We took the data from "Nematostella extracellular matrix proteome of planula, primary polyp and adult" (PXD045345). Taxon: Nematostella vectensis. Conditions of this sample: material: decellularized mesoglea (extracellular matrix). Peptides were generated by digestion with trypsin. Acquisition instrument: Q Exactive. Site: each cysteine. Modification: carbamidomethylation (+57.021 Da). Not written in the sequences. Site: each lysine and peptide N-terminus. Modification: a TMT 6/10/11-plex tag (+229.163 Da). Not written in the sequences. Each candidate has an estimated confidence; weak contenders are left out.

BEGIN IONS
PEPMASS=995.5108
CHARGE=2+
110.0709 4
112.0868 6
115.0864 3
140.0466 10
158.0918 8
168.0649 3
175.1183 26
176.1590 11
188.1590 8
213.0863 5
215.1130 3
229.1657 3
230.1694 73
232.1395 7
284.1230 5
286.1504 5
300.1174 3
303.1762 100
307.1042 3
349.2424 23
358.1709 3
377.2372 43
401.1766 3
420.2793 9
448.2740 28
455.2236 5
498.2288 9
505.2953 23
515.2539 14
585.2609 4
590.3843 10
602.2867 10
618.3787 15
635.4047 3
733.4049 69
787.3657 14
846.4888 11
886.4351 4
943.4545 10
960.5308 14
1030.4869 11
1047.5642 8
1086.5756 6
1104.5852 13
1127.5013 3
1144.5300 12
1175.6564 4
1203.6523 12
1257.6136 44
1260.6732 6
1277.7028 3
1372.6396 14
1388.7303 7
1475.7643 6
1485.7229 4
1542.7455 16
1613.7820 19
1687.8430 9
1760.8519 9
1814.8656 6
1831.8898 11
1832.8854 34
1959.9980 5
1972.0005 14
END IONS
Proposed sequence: FAGLDLNSGVGQSPDAGR, almost certain, 99%
Elemental formula: C82[13C]4H137N24[15N]O29; Intensity explained: 85%; Cleavages seen: 16 of 17; Organism: Nematostella vectensis; Neutral mass: 1989.007 Da; Residues whose order the peaks leave open: P14-D15
Identified fragments: 175.1183 y1; 232.1395 y2; 303.1762 y3; 515.2539 y5; 602.2867 y6; 787.3657 y8; 886.4351 y9; 943.4545 y10; 1030.4869 y11; 1144.5300 y12; 1257.6136 y13; 1372.6396 y14; 1485.7229 y15; 1542.7455 y16; 1613.7820 y17; 377.2372 b1; 448.2740 b2; 505.2953 b3; 618.3787 b4; 733.4049 b5; 846.4888 b6; 960.5308 b7; 1047.5642 b8; 1104.5852 b9; 1203.6523 b10; 1260.6732 b11; 1388.7303 b12; 1475.7643 b13; 1687.8430 b15; 158.0918 y1-NH3; 215.1130 y2-NH3; 286.1504 y3-NH3; 401.1766 y4-NH3; 498.2288 y5-NH3; 585.2609 y6-NH3; 1127.5013 y12-NH3; 1086.5756 b9-H2O; 349.2424 a1; 420.2793 a2; 590.3843 a4; 1175.6564 a10; 213.0863 internal PD; 284.1230 internal PDA; 300.1174 internal SPD; 358.1709 internal NSGV; 112.0868 imm(R-NH3); 230.1694 intact tag